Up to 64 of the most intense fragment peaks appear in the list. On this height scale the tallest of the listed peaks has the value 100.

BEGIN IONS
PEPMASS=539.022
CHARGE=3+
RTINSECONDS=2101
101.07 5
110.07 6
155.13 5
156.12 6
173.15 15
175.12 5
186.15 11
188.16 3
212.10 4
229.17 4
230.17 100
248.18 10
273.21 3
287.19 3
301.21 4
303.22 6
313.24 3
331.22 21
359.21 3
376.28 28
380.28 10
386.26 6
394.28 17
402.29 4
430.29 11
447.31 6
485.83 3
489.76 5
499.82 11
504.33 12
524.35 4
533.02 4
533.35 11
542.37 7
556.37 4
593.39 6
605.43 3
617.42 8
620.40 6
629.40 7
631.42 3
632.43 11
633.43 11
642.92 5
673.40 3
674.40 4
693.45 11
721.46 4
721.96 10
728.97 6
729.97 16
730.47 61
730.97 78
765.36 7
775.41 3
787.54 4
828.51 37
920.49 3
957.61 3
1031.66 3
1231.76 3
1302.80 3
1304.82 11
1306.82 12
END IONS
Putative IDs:
1. [TMT6plex]-TVK[TMT6plex]PNLQK[TMT6plex] [99%]
Formula: C65[13C]12H134N15[15N]3O18
Bond coverage: 6 of 7
Neutral mass: 1614.044 Da
Order not fixed by the main ion series: P4-N5
Interpreted peaks:
- y1, 376.28
- y2, 504.33
- y3, 617.42
- y5, 828.51
- y6++, 593.39
- y7++, 642.92
- b1, 331.22
- b2, 430.29
- b3, 787.54
- b3++, 394.28
- b5++, 499.82
- b6++, 556.37
- b7++, 620.40
- a1, 303.22
- a2, 402.29
- prec-H2O+++, 533.02
- prec-NH3+++, 533.35
- imm. Q, 101.07
- whole tag, 230.17

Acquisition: Proteolytic enzyme: trypsin. For these measurements the instrument was Q Exactive and fragmentation was done by HCD.